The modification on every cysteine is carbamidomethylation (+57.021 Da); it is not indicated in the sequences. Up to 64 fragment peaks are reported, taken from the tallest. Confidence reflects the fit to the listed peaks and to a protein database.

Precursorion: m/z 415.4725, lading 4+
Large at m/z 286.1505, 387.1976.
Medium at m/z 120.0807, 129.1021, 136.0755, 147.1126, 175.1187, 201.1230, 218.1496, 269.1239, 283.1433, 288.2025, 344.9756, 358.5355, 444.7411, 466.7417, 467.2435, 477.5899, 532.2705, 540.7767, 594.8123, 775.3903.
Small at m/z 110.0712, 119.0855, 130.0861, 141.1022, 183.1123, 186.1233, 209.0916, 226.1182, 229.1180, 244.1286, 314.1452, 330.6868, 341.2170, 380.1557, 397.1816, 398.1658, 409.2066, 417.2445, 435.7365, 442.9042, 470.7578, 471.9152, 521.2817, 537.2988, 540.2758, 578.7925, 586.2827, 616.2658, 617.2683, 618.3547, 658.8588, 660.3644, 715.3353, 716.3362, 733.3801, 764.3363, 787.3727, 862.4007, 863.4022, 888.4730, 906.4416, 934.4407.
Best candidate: KDNEEVVLSENKVR
Probability: 50%
Other contenders: n/a
Annotation: y1 at 175.1187; b2 at 244.1286; b5 at 616.2658; b6 at 715.3353; b2-H2O at 226.1182

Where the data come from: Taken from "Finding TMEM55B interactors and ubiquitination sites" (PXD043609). The sample originates from Homo sapiens. The sample: strain: U2OS; material: cells; genotype: overexpression of TMEM55B-GFP; extract: GFP immunoprecipitation, gel bands. Protease used: trypsin. Instrument: Orbitrap Fusion Lumos (fragmentation by HCD).